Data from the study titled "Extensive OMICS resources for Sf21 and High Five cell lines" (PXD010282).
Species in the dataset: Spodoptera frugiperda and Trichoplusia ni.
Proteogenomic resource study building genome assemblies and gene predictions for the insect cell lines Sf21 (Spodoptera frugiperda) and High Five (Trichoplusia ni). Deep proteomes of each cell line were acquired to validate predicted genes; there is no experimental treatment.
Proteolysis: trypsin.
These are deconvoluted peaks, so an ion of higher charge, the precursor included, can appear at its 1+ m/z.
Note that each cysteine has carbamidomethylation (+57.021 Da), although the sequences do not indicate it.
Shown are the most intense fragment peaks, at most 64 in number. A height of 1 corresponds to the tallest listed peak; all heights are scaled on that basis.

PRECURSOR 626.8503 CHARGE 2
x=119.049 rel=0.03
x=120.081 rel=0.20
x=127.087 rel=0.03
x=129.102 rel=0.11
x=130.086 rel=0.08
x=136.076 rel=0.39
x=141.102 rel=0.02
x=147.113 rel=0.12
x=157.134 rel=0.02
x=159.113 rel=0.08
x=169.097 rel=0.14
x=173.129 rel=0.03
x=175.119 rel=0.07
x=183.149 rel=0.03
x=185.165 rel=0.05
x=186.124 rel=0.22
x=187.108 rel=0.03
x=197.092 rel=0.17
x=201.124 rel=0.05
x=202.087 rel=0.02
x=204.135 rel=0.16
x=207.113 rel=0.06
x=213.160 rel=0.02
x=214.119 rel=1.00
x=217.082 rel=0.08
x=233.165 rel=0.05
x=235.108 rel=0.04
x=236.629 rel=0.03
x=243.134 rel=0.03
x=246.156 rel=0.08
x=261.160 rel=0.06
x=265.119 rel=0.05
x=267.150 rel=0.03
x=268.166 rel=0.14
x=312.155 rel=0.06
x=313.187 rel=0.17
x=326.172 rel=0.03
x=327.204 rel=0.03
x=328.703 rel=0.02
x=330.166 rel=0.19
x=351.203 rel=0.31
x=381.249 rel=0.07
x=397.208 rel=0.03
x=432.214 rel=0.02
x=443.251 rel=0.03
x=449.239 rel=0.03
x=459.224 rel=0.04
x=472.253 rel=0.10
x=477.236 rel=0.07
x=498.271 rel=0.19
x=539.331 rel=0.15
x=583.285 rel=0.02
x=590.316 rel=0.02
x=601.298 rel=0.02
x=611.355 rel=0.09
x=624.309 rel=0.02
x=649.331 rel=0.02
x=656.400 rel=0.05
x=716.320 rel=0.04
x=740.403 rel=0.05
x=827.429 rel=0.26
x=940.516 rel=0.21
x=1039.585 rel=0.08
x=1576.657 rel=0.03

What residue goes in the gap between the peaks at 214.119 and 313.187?
Peak-to-peak difference 99.068; matches valine (V), residue mass 99.068.

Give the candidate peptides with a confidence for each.
VNVLSELFFGK
Certainty: 99%

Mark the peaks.
imm(F) at 120.081; y1-H2O+ at 129.102; y1-NH3+ at 130.086; y1+ at 147.113; int. LS-CO at 173.129; int. VL-CO at 185.165; a2+ at 186.124; y2-NH3+ at 187.108; b2-NH3+ at 197.092; int. LS at 201.124; y2+ at 204.135; int. VL at 213.160; b2+ at 214.119; int. SE at 217.082; int. LF-CO at 233.165; int. EL at 243.134; int. LF at 261.160; int. LSE-H2O at 312.155; b3+ at 313.187; int. NVL at 327.204; int. LSE at 330.166; y3+ at 351.203; int. LSEL at 443.251; int. SELF at 477.236; y4+ at 498.271; y5+ at 611.355; y6+ at 740.403; y7+ at 827.429; y8+ at 940.516; y9+ at 1039.585

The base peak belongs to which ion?
Peak m/z 214.119 -> b2+: the first 2 residues (VN), charge 1+.

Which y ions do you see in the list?
y1, y2, y3, y4, y5, y6, y7, y8 and y9.